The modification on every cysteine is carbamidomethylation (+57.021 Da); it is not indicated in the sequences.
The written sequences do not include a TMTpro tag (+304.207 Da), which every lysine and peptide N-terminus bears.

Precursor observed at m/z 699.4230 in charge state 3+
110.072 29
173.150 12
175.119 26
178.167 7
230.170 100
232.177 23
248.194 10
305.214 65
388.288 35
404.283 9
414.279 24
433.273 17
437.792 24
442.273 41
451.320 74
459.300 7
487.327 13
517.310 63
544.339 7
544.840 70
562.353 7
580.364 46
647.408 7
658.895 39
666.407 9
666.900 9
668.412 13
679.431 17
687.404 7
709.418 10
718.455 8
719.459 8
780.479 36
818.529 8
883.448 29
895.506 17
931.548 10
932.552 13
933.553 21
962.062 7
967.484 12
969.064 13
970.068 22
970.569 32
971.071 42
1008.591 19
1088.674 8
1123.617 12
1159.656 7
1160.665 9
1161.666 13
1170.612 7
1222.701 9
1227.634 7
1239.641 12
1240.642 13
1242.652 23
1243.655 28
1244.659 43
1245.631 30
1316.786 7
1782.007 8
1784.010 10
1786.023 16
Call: HKVDIDTVEK
Conf.: 99%
Lower-ranked matches: nothing close
Calculated monoisotopic mass: 2095.2459 Da
Precursor mass error: +0.6 ppm
Share of listed intensity explained: 41%
Bond coverage: 9 of 9
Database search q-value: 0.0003
Neutral mass: 2095.247 Da
Order not fixed by the main ion series: none
Fragment matches: 110.072 (immonium H), 305.214 (whole tag), 414.279 (a(1)), 437.792 (b(2)^2+), 442.273 (b(1)), 451.320 (y(1)), 487.327 (b(3)^2+), 544.840 (b(4)^2+), 562.353 (y(2)-H2O), 580.364 (y(2)), 647.408 (internal KVD), 658.895 (b(6)^2+), 679.431 (y(3)), 709.418 (b(7)^2+), 780.479 (y(4)), 895.506 (y(5)), 1008.591 (y(6)), 1088.674 (b(4)), 1123.617 (y(7)), 1316.786 (b(6))

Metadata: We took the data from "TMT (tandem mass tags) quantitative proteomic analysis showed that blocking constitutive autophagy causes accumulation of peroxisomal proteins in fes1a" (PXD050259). Organism(s): Arabidopsis thaliana. Experimental condition: material: seedlings; medium: MS solid medium. Enzyme used for proteolysis: trypsin. Fragmentation by HCD; spectra measured on Q Exactive HF.